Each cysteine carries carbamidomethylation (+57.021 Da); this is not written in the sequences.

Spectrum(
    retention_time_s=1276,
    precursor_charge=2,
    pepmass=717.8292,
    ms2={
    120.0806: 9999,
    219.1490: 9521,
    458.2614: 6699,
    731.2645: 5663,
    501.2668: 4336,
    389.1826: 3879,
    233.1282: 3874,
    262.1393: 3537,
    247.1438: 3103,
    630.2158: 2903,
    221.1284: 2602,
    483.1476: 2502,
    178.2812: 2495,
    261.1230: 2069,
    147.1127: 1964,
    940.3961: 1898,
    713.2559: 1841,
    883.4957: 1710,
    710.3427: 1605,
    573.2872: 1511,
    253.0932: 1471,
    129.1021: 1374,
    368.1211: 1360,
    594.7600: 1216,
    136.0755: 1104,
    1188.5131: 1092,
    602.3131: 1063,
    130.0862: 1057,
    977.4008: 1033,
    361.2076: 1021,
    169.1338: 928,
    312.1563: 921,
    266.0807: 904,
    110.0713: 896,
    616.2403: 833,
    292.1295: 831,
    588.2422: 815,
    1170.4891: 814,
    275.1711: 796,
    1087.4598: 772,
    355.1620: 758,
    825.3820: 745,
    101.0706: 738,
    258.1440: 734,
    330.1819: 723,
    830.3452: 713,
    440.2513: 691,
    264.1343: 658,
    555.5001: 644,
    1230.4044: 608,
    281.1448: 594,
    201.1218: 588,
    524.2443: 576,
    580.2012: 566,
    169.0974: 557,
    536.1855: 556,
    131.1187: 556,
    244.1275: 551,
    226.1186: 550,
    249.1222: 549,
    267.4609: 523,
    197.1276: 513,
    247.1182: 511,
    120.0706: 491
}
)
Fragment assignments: 147.1127: y_1; 262.1393: y_2; 361.2076: y_3; 458.2614: y_4; 573.2872: y_5; 710.3427: y_6; 825.3820: y_7; 940.3961: y_8; 1087.4598: y_9; 1188.5131: y_10; 594.7600: y_10^2; 247.1438: b_2; 977.4008: b_8; 129.1021: y_1-H2O; 130.0862: y_1-NH3; 244.1275: y_2-H2O; 440.2513: y_4-H2O; 330.1819: b_3-H2O; 219.1490: a_2; 169.1338: int(PV-CO); 197.1276: int(PV); 201.1218: int(VT); 221.1284: int(TF-CO); 249.1222: int(TF); 253.0932: int(DH); 312.1563: int(DPV); 368.1211: int(DDH); 483.1476: int(DDHD); 110.0713: imm. H; 120.0806: imm. F
Leading candidate: FVTFDDHDPVDK - 0.99
Chemical formula: C65H91N15O22
Precursor mass error: -1.7 ppm
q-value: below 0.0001
Protein: Heterogeneous nuclear ribonucleoproteins A2/B1 (HNRNPA2B1, P22626)
Protein's organism: Homo sapiens
Observed mass: 1433.644 Da
Peptide ends: one end was not made by the enzyme
Order not fixed by the main ion series: F1-V2

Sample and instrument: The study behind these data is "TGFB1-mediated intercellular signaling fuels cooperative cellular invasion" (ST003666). Sample origin: Homo sapiens. Sample details: material: conditioned medium; strain: leader subpopulation. Cleavage enzyme: trypsin. MS/MS on Thermo Orbitrap Fusion Lumos Tribrid, fragmentation by HCD.